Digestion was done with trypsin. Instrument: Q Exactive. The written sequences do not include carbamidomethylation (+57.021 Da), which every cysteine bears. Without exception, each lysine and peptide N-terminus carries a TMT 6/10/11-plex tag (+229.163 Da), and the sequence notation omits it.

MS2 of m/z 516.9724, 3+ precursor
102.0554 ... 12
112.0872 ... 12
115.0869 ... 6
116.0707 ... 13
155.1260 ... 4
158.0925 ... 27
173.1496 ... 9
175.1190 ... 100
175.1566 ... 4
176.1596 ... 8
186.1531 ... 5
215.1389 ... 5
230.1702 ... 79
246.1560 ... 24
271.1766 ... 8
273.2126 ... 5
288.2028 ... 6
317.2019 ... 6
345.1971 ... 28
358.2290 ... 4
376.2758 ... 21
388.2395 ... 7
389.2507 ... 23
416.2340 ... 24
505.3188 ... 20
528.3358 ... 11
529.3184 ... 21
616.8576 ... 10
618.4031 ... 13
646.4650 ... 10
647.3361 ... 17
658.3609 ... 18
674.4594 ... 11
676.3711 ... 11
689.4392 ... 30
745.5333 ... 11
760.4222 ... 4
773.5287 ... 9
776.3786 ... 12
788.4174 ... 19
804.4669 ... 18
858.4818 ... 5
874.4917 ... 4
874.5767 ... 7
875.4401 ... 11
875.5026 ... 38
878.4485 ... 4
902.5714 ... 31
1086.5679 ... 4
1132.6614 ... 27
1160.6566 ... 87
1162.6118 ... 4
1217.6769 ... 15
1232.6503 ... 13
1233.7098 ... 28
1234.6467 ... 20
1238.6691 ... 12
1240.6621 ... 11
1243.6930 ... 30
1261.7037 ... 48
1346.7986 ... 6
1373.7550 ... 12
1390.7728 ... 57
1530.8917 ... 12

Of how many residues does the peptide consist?
It has 9 residues.

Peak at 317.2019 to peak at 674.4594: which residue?
Gap: 357.2575 | Match: lysine (K) with a TMT 6/10/11-plex tag | Residue mass: 357.2579

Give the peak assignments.
y1 at 175.1190 | y2 at 288.2028 | y3 at 389.2507 | y5 at 647.3361 | y6 at 776.3786 | y7 at 875.4401 | y8++ at 616.8576 | b1 at 317.2019 | b2 at 674.4594 | b3 at 773.5287 | b4 at 902.5714 | b6 at 1160.6566 | b7 at 1261.7037 | y1-NH3 at 158.0925 | y2-NH3 at 271.1766 | b7-H2O at 1243.6930 | a2 at 646.4650 | a3 at 745.5333 | a4 at 874.5767 | a6 at 1132.6614 | a7 at 1233.7098 | Imm-E at 102.0554 | Imm-R-NH3 at 112.0872 | tag ion at 230.1702

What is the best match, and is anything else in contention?
SKVEEETLR, 0.99